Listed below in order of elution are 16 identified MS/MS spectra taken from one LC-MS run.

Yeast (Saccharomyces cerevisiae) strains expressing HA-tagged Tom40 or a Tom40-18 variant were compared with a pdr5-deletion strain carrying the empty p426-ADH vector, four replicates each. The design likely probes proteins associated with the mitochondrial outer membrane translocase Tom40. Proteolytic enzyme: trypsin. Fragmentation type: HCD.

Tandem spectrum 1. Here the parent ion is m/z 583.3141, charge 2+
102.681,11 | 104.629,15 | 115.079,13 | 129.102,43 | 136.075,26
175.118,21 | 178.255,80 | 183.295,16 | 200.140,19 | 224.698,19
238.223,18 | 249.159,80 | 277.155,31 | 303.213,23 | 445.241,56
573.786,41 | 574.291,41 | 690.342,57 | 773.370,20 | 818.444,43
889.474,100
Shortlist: {"YLAKEEEKR": "99%"}
Explained intensity: 59%
Explained peaks: y1 = 175.118; y2 = 303.213; y5 = 690.342; y6 = 818.444; y7 = 889.474; y7^2 = 445.241; b2 = 277.155; a2 = 249.159; int(AK) = 200.140; Y immonium = 136.075

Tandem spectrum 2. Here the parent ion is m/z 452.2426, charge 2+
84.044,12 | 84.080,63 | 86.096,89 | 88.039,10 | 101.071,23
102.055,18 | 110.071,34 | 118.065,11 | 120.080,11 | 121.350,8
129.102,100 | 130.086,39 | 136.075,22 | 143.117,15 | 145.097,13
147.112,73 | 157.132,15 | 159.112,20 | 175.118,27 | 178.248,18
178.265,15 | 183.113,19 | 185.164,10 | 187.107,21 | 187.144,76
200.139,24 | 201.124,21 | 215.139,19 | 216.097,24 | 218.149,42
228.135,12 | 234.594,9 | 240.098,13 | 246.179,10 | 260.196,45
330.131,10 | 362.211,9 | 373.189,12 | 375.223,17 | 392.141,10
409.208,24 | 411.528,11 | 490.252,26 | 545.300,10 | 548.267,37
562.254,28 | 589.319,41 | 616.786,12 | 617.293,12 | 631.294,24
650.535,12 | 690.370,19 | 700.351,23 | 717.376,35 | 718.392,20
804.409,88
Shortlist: {"VSQVDDLK": "99%"}
Explained intensity: 50%
Explained peaks: y1 = 147.112; y2 = 260.196; y3 = 375.223; y4 = 490.252; y5 = 589.319; y6 = 717.376; y7 = 804.409; b2 = 187.107; y1-H2O = 129.102; y1-NH3 = 130.086; y6-NH3 = 700.351; a2 = 159.112; int(VDD) = 330.131; Q-NH3 immonium = 84.044; K-NH3 immonium = 84.080; L/I immonium = 86.096; D immonium = 88.039; Q immonium = 101.071

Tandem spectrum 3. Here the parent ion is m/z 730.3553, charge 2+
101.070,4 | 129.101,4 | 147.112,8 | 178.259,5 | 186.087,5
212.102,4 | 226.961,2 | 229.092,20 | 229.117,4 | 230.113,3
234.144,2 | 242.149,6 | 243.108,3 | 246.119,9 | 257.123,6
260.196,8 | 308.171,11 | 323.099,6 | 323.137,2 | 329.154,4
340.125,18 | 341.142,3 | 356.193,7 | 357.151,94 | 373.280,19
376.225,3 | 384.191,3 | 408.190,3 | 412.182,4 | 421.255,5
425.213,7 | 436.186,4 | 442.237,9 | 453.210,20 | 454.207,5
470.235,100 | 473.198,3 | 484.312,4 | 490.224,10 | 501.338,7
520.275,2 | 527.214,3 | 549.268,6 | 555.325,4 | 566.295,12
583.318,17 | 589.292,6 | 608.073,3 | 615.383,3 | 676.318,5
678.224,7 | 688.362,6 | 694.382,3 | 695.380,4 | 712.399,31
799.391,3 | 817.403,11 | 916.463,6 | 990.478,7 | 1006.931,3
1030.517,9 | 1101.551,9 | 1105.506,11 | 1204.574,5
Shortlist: {"AGTEANVEVVNNDK": "90%"}
Explained intensity: 15%
Explained peaks: y1 = 147.112; y4 = 490.224; y5 = 589.292; y6 = 688.362; y7 = 817.403; y8 = 916.463; y9 = 1030.517; y10 = 1101.551; b3 = 230.113; y1-H2O = 129.101; y4-NH3 = 473.198; y7-H2O = 799.391; b3-H2O = 212.102; b4-H2O = 341.142; b5-H2O = 412.182; b6-NH3 = 527.214; a2 = 101.070

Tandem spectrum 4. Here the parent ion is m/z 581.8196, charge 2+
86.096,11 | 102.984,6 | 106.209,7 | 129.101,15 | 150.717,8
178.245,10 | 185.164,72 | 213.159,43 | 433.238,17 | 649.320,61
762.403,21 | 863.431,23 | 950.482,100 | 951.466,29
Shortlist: {"VLSTISEGQTK": "99%"}
Explained intensity: 86%
Explained peaks: y4 = 433.238; y6 = 649.320; y7 = 762.403; y8 = 863.431; y9 = 950.482; b2 = 213.159; y1-H2O = 129.101; a2 = 185.164; L/I immonium = 86.096

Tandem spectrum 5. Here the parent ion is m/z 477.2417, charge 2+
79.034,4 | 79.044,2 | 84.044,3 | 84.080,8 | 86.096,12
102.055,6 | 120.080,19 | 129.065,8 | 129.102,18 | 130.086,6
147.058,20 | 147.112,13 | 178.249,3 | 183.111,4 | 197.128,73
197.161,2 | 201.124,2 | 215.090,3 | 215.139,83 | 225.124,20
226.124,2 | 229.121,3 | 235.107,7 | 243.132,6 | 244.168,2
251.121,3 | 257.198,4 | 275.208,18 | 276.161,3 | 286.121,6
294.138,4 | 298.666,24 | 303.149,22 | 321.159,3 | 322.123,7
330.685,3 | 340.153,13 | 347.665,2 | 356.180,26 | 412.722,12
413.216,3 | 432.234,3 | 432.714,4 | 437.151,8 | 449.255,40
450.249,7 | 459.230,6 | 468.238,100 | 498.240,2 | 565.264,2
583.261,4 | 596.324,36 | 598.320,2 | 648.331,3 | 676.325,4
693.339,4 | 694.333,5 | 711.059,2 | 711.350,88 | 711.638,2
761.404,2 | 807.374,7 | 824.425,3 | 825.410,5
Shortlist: {"EIDFC[+71.0371]KK": "90%"}
Explained peaks: y1 = 147.112; y2 = 275.208; y3 = 449.255; y4 = 596.324; y4^2 = 298.666; y5 = 711.350; y5^2 = 356.180; y6 = 824.425; y6^2 = 412.722; b2 = 243.132; b6 = 807.374; y1-H2O = 129.102; y1-NH3 = 130.086; y2-H2O = 257.198; y3-NH3 = 432.234; y5-H2O = 693.339; y5-NH3 = 694.333; y5-NH3^2 = 347.665; b2-H2O = 225.124; b3-H2O = 340.153; a1 = 102.055; a2 = 215.139; p-H2O^2 = 468.238; int(ID-CO) = 201.124; int(ID) = 229.121; int(C[+71.0371]K) = 303.149; int(FC[+71.0371]) = 322.123; int(DFC[+71.0371]) = 437.151; E-H2O immonium = 84.044; K-NH3 immonium = 84.080; L/I immonium = 86.096; F immonium = 120.080

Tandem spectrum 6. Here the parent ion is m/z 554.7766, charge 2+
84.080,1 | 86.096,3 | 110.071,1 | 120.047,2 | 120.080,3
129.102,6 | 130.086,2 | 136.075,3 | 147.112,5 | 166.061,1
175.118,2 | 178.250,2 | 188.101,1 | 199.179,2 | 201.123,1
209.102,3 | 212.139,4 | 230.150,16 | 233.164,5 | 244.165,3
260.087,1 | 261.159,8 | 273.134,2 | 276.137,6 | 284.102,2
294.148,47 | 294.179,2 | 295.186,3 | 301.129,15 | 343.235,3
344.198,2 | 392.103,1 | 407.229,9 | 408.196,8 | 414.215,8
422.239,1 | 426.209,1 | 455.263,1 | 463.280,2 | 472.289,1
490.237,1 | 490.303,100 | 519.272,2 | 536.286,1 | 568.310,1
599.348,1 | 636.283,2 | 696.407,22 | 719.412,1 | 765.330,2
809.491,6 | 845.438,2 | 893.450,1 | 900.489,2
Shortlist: {"NTC[+71.0371]VYGGVPK": "90%"}
Explained peaks: y1 = 147.112; y2 = 244.165; y3 = 343.235; y7 = 719.412; y8 = 893.450; y1-H2O = 129.102; y1-NH3 = 130.086; a2 = 188.101; K-NH3 immonium = 84.080; Y immonium = 136.075
Likely also present: YHIPPNLQK (2+), giving b2 = 301.129; b3 = 414.215; y5 = 599.348; y6 = 696.407; y7 = 809.491

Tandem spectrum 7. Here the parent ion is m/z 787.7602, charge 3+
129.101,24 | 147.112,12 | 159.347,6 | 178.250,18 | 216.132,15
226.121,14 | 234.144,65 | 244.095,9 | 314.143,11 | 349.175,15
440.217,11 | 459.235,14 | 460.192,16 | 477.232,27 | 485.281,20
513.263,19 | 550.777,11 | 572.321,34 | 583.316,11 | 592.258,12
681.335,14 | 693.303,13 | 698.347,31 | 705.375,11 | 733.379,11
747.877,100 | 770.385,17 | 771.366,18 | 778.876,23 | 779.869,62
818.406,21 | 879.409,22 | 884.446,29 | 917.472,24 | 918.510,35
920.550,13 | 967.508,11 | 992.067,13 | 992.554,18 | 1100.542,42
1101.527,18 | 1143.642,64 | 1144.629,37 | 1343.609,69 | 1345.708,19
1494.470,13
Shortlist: {"YSKPDGGIVVTTPQSVATADVKK": "90%"}
Explained intensity: 27%
Explained peaks: y1 = 147.112; y9 = 918.510; y11 = 1143.642; y11^2 = 572.321; y13 = 1345.708; b8 = 818.406; b9 = 917.472; b9^2 = 459.235; y1-H2O = 129.101; b11-NH3 = 1100.542; b11-NH3^2 = 550.777

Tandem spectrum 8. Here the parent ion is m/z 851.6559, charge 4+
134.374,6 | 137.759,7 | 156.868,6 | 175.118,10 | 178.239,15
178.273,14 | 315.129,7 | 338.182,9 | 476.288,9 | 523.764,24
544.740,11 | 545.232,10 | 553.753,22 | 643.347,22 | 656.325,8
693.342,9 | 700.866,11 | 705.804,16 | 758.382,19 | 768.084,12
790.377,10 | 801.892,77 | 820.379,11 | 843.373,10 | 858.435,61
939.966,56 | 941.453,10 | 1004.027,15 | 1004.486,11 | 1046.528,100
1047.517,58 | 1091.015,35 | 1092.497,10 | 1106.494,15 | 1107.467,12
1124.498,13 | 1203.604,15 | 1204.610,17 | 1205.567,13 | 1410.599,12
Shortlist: {"VNNDHINESTVSSQYLSDDNELSLRPATER": "90%"}
Explained intensity: 53%
Explained peaks: y1 = 175.118; y11^2 = 643.347; y12^2 = 700.866; y13^2 = 758.382; y14^2 = 801.892; y15^2 = 858.435; y16^2 = 939.966; y18^2 = 1047.517; y19^2 = 1091.015; b6 = 693.342; b10 = 1124.498; b10-H2O = 1106.494; b10-NH3 = 1107.467; b10-H2O^2 = 553.753; b11-H2O = 1205.567

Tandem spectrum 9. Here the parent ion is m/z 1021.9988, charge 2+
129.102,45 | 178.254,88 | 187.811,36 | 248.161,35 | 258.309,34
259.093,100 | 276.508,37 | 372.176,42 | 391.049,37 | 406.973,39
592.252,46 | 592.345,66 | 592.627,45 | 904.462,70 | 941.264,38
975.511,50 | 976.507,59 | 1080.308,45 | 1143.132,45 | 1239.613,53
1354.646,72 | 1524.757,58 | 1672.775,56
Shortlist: {"EEIFGLDTYAAGSTSPKEK": "90%"}
Explained intensity: 46%
Explained peaks: y9 = 904.462; y10 = 975.511; y12 = 1239.613; y13 = 1354.646; y15 = 1524.757; b2 = 259.093; b3 = 372.176; y1-H2O = 129.102; y10 13C = 976.507

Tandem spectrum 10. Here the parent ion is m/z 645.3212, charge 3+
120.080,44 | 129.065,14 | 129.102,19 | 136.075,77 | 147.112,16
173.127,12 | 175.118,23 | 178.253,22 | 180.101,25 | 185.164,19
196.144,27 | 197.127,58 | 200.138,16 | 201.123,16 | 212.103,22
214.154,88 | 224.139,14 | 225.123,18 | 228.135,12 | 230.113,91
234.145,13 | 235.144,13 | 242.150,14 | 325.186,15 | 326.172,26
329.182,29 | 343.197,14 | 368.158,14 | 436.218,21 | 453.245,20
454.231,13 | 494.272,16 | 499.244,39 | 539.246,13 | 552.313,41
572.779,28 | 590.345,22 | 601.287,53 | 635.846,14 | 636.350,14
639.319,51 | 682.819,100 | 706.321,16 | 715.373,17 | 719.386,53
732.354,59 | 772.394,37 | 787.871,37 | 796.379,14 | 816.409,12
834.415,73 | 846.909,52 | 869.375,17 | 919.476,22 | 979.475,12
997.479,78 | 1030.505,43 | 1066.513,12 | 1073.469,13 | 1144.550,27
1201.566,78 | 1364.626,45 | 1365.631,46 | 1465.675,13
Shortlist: {"QITQVYGFYDEC[+71.0371]LRK": "90%"}
Explained peaks: y1 = 147.112; y4 = 590.345; y5 = 719.386; y6 = 834.415; y7 = 997.479; y7^2 = 499.244; y8 = 1144.550; y8^2 = 572.779; y9 = 1201.566; y9^2 = 601.287; y10 = 1364.626; y10^2 = 682.819; y11^2 = 732.354; y12^2 = 796.379; y13^2 = 846.909; b2 = 242.150; b3 = 343.197; y1-H2O = 129.102; y3-NH3^2 = 200.138; y6-H2O = 816.409; y7-H2O = 979.475; y12-NH3^2 = 787.871; b2-H2O = 224.139; b2-NH3 = 225.123; b3-H2O = 325.186; b3-NH3 = 326.172; b4-H2O = 453.245; b4-NH3 = 454.231; b5-H2O = 552.313; b6-H2O = 715.373; b7-H2O = 772.394; b8-H2O = 919.476; a2 = 214.154; p-H2O^3 = 639.319; int(TQ-H2O) = 212.103; int(QV) = 228.135; int(TQ) = 230.113; int(TQV) = 329.182; int(YGF) = 368.158; F immonium = 120.080; Y immonium = 136.075; y10 13C = 1365.631

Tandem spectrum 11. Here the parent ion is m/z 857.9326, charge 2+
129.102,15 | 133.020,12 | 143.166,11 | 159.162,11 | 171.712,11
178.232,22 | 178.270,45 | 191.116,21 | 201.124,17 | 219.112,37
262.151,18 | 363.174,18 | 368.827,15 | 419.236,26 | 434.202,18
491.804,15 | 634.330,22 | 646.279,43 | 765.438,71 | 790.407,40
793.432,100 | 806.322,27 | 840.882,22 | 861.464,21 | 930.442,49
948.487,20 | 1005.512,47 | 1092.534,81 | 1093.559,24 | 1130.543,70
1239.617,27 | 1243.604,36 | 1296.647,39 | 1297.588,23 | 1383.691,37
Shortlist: {"AFISGFSGSAGVAC[+71.0371]ITR": "90%"}
Explained peaks: y5 = 634.330; y8 = 861.464; y9 = 948.487; y10 = 1005.512; y11 = 1092.534; y12 = 1239.617; y13 = 1296.647; y14 = 1383.691; b2 = 219.112; b4 = 419.236; a2 = 191.116

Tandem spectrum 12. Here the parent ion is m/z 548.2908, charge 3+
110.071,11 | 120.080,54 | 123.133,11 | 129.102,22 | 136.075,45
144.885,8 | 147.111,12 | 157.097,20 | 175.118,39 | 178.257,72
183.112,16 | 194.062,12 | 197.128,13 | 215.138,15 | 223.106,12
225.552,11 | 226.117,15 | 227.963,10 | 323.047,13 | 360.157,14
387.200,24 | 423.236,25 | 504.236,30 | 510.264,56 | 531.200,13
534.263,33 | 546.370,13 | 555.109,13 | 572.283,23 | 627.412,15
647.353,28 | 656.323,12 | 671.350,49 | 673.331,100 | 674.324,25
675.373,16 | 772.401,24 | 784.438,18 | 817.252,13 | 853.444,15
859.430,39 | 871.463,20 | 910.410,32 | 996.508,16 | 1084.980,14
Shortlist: {"KAGWEVLSVYSFTR": "99%"}
Explained intensity: 48%
Explained peaks: y1 = 175.118; y3 = 423.236; y4 = 510.264; y5 = 673.331; y6 = 772.401; y7 = 859.430; b5 = 572.283; b6 = 671.350; b7 = 784.438; b8 = 871.463; b2-NH3 = 183.112; b3-H2O^2 = 120.080; b8-H2O = 853.444; Y immonium = 136.075

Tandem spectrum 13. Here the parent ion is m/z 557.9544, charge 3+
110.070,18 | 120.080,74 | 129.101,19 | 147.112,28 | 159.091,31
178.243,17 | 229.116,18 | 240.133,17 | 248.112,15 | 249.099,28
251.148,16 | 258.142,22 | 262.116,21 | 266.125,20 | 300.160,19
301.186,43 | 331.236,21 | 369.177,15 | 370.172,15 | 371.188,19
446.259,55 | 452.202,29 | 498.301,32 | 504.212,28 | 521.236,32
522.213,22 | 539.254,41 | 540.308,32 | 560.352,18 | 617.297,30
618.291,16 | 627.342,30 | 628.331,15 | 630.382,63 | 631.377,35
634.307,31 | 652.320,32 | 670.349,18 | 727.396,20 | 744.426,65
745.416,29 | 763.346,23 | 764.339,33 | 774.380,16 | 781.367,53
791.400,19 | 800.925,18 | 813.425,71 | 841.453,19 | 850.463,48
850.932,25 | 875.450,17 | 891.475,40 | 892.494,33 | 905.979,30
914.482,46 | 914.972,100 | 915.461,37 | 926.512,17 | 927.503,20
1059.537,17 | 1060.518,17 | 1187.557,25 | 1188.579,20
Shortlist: {"QHWSIEFNALDALK": "99%"}
Explained intensity: 38%
Explained peaks: y1 = 147.112; y3 = 331.236; y4 = 446.259; y6 = 630.382; y7 = 744.426; b2 = 266.125; b3 = 452.202; b5 = 652.320; b6 = 781.367; y1-H2O = 129.101; y7-NH3 = 727.396; b2-H2O = 248.112; b2-NH3 = 249.099; b4-H2O = 521.236; b4-NH3 = 522.213; b5-H2O = 634.307; b6-H2O = 763.346; b6-NH3 = 764.339; H immonium = 110.070; F immonium = 120.080; W immonium = 159.091

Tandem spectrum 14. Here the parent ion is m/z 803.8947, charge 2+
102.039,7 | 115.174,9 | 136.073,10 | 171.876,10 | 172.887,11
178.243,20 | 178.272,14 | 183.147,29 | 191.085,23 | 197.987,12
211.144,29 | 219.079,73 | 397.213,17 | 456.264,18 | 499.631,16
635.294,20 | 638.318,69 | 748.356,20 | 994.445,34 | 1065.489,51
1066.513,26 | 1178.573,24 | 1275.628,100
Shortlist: {"SMIPLADMLNADTSK": "90%"}
Explained intensity: 66%
Explained peaks: y6 = 635.294; y9 = 994.445; y10 = 1065.489; y11 = 1178.573; y12 = 1275.628; y12^2 = 638.318; b2 = 219.079; a2 = 191.085; int(IP) = 211.144

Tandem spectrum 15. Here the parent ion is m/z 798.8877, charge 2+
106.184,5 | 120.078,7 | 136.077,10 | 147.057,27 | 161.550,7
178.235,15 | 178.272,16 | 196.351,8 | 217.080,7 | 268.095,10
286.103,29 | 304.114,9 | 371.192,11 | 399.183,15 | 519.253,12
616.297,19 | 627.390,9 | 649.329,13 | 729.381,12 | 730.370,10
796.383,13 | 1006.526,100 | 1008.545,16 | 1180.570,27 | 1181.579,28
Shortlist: {"ESSLC[+71.0371]PIFEEIMK": "90%"}
Explained peaks: y5 = 649.329; y6 = 796.383; y8 = 1006.526; y9 = 1180.570; b2 = 217.080; b3 = 304.114; b3-H2O = 286.103; b4-H2O = 399.183; int(PIFEE) = 616.297; int(PIFEEI) = 729.381; F immonium = 120.078; y9 13C = 1181.579

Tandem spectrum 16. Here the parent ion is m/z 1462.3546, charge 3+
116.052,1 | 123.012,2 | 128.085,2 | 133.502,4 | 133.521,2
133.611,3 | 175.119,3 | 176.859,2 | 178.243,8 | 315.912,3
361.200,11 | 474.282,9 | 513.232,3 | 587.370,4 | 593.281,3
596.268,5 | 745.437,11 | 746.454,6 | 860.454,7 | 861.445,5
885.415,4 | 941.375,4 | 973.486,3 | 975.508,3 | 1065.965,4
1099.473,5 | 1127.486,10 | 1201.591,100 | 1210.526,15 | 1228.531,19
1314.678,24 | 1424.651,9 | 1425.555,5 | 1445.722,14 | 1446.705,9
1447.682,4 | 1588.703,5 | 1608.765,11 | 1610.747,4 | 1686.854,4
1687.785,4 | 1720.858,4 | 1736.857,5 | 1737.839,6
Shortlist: {"ETVHESNSGWTPVYVTDNLATM(ox)SIQYMLPEDDSAIIWR": "90%"}
Explained intensity: 72%
Explained peaks: y1 = 175.119; y2 = 361.200; y3 = 474.282; y4 = 587.370; y6 = 745.437; y7 = 860.454; y8 = 975.508; y10 = 1201.591; y11 = 1314.678; y12 = 1445.722; y13 = 1608.765; y14 = 1736.857; b5 = 596.268; b10 = 1127.486; b11 = 1228.531; b13 = 1424.651; b11-H2O = 1210.526; b16-H2O^2 = 885.415